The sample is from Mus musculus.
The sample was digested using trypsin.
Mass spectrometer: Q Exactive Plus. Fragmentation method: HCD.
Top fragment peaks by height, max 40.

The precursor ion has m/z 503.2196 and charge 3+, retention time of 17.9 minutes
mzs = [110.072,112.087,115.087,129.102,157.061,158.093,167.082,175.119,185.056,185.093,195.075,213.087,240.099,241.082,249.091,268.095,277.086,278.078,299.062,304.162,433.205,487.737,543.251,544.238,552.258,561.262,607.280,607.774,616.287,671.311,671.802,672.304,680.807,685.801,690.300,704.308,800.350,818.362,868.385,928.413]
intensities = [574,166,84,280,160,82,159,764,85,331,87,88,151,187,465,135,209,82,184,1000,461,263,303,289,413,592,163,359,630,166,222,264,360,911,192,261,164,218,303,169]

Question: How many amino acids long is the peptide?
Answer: The peptide is 11 residues long.

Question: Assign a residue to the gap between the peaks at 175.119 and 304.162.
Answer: The residue mass of glutamate (E) is 129.043, which matches the gap of 129.043.

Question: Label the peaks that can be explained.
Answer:
y1 +R	175.119
y2 +E	304.162
y3 +E	433.205
y4 +Q	561.262
y7(2+) +RQE	487.737
y8(2+) +E	552.258
y9(2+) +Q	616.287
y10(2+) +E	680.807
b2 +M[Oxidation]E	277.086
y1-NH3	158.093
y4-H2O	543.251
y4-NH3	544.238
y9-H2O(2+)	607.280
y9-NH3(2+)	607.774
y10-H2O(2+)	671.802
b2-CH4SO	213.087
a2	249.091
imm(R-NH3)	112.087
y10-H2O(2+)+i	672.304

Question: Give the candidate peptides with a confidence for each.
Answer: {"M[Oxidation]EQERQEQEER": 0.99}

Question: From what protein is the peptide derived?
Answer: Drebrin (Dbn1, Q9QXS6), residues 211 to 221.

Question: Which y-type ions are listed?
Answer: y1, y2, y3, y4, y7, y8, y9 and y10.

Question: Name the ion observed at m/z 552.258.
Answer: Ion y8(2+) is the peak at m/z 552.258: the last 8 residues (ERQEQEER), charge 2+.

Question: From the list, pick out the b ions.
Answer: b2.